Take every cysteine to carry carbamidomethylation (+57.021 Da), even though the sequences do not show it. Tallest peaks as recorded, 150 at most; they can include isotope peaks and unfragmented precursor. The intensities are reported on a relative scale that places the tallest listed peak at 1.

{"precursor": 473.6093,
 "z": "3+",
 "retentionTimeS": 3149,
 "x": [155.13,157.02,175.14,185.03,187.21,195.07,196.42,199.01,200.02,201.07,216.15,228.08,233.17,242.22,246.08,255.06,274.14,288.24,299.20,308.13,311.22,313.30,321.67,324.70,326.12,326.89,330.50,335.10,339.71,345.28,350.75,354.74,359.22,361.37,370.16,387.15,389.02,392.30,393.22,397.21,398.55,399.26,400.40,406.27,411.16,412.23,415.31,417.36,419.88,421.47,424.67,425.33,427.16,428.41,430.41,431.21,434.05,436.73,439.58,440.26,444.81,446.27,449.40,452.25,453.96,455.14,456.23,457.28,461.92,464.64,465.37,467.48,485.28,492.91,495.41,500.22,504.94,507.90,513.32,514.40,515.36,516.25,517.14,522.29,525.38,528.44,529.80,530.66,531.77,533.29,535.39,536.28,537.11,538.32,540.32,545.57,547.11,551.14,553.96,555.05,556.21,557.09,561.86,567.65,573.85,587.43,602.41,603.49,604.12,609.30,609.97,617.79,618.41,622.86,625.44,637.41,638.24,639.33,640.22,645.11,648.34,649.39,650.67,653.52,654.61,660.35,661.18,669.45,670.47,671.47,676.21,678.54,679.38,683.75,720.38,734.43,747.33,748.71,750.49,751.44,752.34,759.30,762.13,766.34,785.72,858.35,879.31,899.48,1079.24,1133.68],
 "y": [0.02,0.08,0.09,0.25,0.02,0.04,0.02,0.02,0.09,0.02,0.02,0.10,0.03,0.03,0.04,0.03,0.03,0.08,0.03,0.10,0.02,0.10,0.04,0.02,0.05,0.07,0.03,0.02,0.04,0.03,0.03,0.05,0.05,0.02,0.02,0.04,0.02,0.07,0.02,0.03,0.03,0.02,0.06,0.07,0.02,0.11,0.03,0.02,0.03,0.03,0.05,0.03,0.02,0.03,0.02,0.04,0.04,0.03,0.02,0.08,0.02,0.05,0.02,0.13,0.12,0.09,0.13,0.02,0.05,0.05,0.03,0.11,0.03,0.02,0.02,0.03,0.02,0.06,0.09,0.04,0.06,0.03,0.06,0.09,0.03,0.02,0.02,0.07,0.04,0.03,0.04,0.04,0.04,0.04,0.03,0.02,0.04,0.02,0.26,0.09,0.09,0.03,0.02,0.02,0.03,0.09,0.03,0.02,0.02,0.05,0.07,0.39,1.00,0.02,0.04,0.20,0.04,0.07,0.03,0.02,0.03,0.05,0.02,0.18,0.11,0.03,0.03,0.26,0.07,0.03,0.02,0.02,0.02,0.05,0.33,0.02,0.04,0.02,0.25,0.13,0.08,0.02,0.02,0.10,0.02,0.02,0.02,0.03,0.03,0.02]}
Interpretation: IAQSIIDYIARR
Probability correct: 0.99
Elemental formula: C63H107N19O18
Theoretical neutral mass: 1417.8041 Da
Error: +1.4 ppm
Matched intensity: 18%
Cleavages seen: 7 of 11
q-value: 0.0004
From protein: Vitamin B12-dependent ribonucleotide reductase (H641_01046, U1FF72)
Protein positions: 813-824
Observed mass: 1417.806 Da
Peaks accounted for: 175.14 (y1); 185.03 (b2); 313.30 (b3); 453.96 (y7^2); 513.32 (b5); 514.40 (b5 isotope); 515.36 (y4); 516.25 (y4 isotope); 553.96 (y9^2); 617.79 (y10^2); 653.52 (y11^2); 678.54 (y5)

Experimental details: Sampled organism(s): Cutibacterium granulosum DSM 20700. Protein digestion was performed with trypsin. Data were collected with CID fragmentation on Orbitrap Fusion Lumos. Fragments were measured at unit resolution, so match them within 0.5 m/z.